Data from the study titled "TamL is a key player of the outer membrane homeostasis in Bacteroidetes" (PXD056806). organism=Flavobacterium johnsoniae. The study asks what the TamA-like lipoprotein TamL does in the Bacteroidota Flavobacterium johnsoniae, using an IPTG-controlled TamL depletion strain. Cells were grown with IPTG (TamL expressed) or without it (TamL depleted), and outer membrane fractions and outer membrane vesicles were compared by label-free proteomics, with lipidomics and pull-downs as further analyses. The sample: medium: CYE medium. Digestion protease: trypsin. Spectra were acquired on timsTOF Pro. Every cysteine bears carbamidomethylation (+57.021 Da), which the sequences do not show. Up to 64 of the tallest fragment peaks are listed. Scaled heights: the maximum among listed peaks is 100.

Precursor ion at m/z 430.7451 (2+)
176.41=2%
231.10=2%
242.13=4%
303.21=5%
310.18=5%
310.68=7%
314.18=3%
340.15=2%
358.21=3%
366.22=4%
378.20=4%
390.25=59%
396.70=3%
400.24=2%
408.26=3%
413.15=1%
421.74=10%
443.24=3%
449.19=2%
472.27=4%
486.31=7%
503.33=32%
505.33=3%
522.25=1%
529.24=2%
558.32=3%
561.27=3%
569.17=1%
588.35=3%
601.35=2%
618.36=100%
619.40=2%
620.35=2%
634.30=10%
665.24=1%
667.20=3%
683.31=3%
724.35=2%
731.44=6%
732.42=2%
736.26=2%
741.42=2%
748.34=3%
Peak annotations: 618.36 -> y5+, 390.25 -> y3+, 503.33 -> y4+, 421.74 -> parent-H2O++, 486.31 -> y4-NH3+, 731.44 -> y6+, 303.21 -> y2+, 366.22 -> y6++, 340.15 -> b3-H2O+
Leading candidate: EIDLSKR
Confidence in the match: firm
Modifications: none; Error: -0.8 ppm; Organism: Flavobacterium johnsoniae; Precursor neutral mass: 859.476 Da; Order not fixed by the main ion series: K6-R7